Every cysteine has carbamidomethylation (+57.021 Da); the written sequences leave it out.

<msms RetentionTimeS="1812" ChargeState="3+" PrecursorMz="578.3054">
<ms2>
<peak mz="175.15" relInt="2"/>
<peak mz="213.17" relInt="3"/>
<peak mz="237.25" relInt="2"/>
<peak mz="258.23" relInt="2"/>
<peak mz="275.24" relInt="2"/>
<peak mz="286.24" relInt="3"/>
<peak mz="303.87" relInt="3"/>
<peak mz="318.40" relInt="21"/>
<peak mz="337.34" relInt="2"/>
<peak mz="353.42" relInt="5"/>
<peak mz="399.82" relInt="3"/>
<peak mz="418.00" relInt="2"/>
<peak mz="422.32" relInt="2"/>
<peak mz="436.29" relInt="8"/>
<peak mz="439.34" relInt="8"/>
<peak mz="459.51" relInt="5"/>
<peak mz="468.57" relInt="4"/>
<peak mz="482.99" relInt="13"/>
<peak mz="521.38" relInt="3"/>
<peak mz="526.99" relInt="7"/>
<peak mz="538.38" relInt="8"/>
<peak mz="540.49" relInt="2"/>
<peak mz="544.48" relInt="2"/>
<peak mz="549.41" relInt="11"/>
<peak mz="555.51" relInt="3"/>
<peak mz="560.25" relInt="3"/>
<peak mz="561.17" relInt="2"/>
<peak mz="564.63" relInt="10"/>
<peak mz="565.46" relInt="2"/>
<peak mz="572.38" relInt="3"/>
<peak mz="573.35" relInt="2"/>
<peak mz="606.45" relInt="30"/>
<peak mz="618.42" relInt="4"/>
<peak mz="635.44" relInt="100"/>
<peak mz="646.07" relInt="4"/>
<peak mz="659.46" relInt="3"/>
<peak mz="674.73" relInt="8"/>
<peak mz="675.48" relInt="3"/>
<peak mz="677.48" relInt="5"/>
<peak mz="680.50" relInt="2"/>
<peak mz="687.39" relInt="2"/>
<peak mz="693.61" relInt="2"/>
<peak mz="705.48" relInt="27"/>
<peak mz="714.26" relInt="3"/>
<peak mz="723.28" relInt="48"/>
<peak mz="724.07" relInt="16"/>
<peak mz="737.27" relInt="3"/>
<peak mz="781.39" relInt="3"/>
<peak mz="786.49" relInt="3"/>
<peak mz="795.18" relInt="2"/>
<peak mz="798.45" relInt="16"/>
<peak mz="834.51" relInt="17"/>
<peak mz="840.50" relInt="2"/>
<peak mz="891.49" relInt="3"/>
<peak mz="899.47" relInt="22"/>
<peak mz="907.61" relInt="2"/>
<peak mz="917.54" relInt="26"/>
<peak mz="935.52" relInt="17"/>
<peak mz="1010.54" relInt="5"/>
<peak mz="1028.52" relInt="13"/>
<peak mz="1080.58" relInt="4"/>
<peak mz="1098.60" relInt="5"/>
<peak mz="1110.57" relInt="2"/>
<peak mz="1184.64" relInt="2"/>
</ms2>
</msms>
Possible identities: no reliable match

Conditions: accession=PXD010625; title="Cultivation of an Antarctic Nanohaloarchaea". Recorded for this sample: run type: fraction series; organism: Candidatus Nanohaloarchaeum antarcticus with Halorubrum lacusprofundi (enrichment co-culture); material: cells (whole cell protein extract); extract: SDS-PAGE gel slice, in-gel trypsin digest; fraction: gel slice 95-175 kDa. Protein cleavage by trypsin. These spectra were measured on Orbitrap Fusion Lumos. Low-resolution MS/MS; allow 0.5 m/z on fragment masses.